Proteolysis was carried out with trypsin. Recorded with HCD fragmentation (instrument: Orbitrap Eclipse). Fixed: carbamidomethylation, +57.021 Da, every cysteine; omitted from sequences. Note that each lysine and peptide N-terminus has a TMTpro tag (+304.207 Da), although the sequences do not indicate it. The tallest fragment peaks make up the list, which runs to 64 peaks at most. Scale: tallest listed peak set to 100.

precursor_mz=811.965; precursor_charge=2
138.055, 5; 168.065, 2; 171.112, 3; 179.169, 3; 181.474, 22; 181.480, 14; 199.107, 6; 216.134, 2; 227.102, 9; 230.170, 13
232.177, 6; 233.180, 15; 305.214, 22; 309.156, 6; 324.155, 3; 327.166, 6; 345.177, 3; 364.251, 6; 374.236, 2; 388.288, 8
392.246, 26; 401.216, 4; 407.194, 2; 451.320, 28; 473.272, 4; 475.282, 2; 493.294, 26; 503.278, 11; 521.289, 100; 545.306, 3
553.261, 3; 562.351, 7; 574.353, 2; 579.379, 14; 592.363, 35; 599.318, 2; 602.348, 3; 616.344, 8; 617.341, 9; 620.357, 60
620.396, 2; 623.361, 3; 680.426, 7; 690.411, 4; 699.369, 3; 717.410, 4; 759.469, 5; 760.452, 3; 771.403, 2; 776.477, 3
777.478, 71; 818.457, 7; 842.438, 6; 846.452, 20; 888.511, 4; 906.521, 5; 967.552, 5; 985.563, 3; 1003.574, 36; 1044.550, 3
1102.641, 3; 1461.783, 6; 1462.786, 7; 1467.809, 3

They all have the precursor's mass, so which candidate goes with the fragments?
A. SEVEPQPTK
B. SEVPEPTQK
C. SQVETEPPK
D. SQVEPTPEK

(B)
How many b and y ions match? 9 for A, 14 for B, 3 for C and 3 for D.

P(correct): 0.99
Labelled peaks:
- internal-PT-CO, 171.112
- internal-PT, 199.107
- internal-PE, 227.102
- tag ion, 305.214
- internal-PTQ-H2O, 309.156
- internal-PEP, 324.155
- internal-PTQ, 327.166
- a1, 364.251
- b1, 392.246
- y1, 451.320
- a2, 493.294
- b2-H2O, 503.278
- b2, 521.289
- internal-PEPTQ, 553.261
- y2-NH3, 562.351
- y2, 579.379
- a3, 592.363
- b3-H2O, 602.348
- y8^2, 616.344
- b3, 620.357
- y3, 680.426
- b4, 717.410
- y4-H2O, 759.469
- y4-NH3, 760.452
- y4, 777.478
- a5, 818.457
- b5, 846.452
- y5-H2O, 888.511
- y5, 906.521
- y6-H2O, 985.563
- y6, 1003.574
- b7, 1044.550
- y7, 1102.641